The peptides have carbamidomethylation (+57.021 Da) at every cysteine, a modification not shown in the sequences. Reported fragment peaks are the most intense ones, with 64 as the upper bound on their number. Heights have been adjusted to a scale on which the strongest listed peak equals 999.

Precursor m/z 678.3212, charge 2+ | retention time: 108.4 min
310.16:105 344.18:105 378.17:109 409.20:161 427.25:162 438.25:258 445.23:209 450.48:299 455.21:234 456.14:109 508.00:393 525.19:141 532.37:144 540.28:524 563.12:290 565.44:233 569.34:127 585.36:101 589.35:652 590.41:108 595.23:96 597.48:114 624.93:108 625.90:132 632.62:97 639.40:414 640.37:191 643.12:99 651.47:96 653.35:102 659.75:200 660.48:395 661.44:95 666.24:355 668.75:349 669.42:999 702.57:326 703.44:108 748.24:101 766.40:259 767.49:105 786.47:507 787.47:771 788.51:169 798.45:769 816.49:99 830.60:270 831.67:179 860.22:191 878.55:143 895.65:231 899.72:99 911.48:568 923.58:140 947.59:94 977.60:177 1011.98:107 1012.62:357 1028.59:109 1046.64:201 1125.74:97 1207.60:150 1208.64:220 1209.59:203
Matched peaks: 310.16 -> y2 +YK, 409.20 -> y3 +V, 540.28 -> y4 +M, 798.45 -> y6 +EE, 911.48 -> y7 +L, 1012.62 -> y8 +T, 1125.74 -> y9 +L, 344.18 -> b3 +DDL, 445.23 -> b4 +T, 816.49 -> b7 +LEE, 947.59 -> b8 +M, 1046.64 -> b9 +V, 427.25 -> b4-18, 1028.59 -> b9-18
Best match: DDLTLEEMVYK
Chance of being right: 99%
Lower-ranked matches: nothing close
Formula: C59H94N12O22S
Precursor mass error: -3.5 ppm
Share of listed intensity explained: 24%
Cleavages seen: 7 of 10
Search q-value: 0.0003
Protein: Protein IolH (iolH, P42418)
Residues: 12-22
Observed mass: 1354.628 Da

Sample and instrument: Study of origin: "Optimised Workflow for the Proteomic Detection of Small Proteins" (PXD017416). Biological source: Bacillus subtilis subsp. subtilis str. 168. Sample conditions: strain: 168 trp+; material: cells; extract: trypsin digest; method: LTQ Orbitrap Elite, CID. Peptides were generated by digestion with trypsin. The fragments were produced by CID. MS2 resolution: low (0.5 m/z tolerance).